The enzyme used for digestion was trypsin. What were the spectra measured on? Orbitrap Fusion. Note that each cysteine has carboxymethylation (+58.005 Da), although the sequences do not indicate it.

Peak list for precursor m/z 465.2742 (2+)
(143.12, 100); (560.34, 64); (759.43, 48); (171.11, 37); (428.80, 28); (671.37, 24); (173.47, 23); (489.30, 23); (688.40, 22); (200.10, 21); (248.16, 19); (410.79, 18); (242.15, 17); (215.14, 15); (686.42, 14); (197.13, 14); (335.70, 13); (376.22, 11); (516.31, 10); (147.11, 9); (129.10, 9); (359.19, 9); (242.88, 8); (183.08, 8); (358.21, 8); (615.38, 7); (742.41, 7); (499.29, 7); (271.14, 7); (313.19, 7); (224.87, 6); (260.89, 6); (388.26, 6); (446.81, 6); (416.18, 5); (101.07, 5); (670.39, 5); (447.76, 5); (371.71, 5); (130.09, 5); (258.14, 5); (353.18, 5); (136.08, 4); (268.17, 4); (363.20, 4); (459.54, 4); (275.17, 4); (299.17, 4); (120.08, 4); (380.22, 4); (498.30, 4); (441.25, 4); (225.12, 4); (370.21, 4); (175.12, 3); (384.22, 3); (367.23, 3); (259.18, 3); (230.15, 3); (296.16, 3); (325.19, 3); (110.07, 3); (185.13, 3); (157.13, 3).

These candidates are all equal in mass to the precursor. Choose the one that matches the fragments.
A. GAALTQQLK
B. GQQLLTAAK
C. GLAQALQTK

C
The matched b and y ions number 5 for A, 1 for B and 12 for C.

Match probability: 99%
Interpreted peaks:
| m/z | ion |
|---|---|
| 101.07 | immonium Q |
| 129.10 | y1-H2O |
| 130.09 | y1-NH3 |
| 143.12 | a2 |
| 147.11 | y1 |
| 157.13 | int LA-CO |
| 171.11 | b2 |
| 185.13 | int LA |
| 200.10 | int AQ |
| 230.15 | y2-H2O |
| 242.15 | b3 |
| 248.16 | y2 |
| 271.14 | int AQA |
| 313.19 | int LAQ |
| 335.70 | y6-H2O²⁺ |
| 353.18 | b4-NH3 |
| 358.21 | y3-H2O |
| 359.19 | y3-NH3 |
| 370.21 | b4 |
| 371.71 | y7-NH3²⁺ |
| 376.22 | y3 |
| 380.22 | y7²⁺ |
| 384.22 | int LAQA |
| 441.25 | b5 |
| 489.30 | y4 |
| 560.34 | y5 |
| 670.39 | y6-H2O |
| 671.37 | y6-NH3 |
| 688.40 | y6 |
| 742.41 | y7-NH3 |
| 759.43 | y7 |